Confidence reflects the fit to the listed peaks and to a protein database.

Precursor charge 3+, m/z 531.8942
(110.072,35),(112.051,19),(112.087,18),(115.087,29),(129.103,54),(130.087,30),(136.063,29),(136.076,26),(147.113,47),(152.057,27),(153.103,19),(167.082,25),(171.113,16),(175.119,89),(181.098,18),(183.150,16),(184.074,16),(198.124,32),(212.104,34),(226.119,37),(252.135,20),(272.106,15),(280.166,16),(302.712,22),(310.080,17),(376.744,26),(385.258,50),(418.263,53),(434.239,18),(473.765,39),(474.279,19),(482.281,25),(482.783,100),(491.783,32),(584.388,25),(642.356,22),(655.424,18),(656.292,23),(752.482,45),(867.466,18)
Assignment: T(ph)PLSNPNS(ph)PIEHK (confidence 35%); or T(ph)PLS(ph)NPNSPIEHK (confidence 20%)
Assignments for the leading candidate: 147.113 (y1), 129.103 (y1-H2O), 130.087 (y1-NH3), 181.098 (b2-H3PO4), 110.072 (imm. H)

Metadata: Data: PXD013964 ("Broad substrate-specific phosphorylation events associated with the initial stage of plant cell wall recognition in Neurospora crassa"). The sample was taken from Neurospora crassa. Protease used: trypsin. Note that the instrument was Q Exactive.